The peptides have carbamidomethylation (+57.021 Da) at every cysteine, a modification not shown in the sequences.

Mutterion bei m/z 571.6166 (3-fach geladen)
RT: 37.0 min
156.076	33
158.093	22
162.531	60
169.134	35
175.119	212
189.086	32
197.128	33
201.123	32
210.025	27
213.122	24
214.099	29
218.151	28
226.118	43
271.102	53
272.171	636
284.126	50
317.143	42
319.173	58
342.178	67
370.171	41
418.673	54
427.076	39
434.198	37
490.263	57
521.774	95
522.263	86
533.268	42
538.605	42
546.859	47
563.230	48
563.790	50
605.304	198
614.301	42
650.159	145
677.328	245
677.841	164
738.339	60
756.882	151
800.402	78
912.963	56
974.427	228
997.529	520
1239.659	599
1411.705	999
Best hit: (+42.01)-ASTGDLEPTHYPARR
Match confidence: 99%
PTMs: acetylation on the N-terminus
Monoisotopic mass: 1711.8278 Da
Precursor error: +0.1 ppm
Intensity explained: 52%
Cleavages seen: 8 of 14
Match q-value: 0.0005
Neutral mass: 1711.828 Da
Stretches of unproven order: P8-R14
Peak annotations: 158.093 is y1-17; 175.119 is y1; 189.086 is ST internal; 284.126 is b3-18; 490.263 is y8-18^2; 563.790 is y9^2; 677.841 is y11^2; 756.882 is y13^2; 800.402 is y14^2; 997.529 is y8; 1239.659 is y10; 1411.705 is y12

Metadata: The sample was obtained from Carassius carassius. The study asks how protein phosphorylation in the brain and liver of the anoxia-tolerant crucian carp changes during anoxia and reoxygenation. Fish were kept 5 days in normoxia, 5 days in anoxia, or 5 days in anoxia followed by 1 day of reoxygenation, and phosphopeptides were quantified label-free. This deposit holds only brain runs. The sample: material: brain; extract: phosphopeptides (TiO2 enrichment). The protease here was trypsin. Spectra from Q Exactive.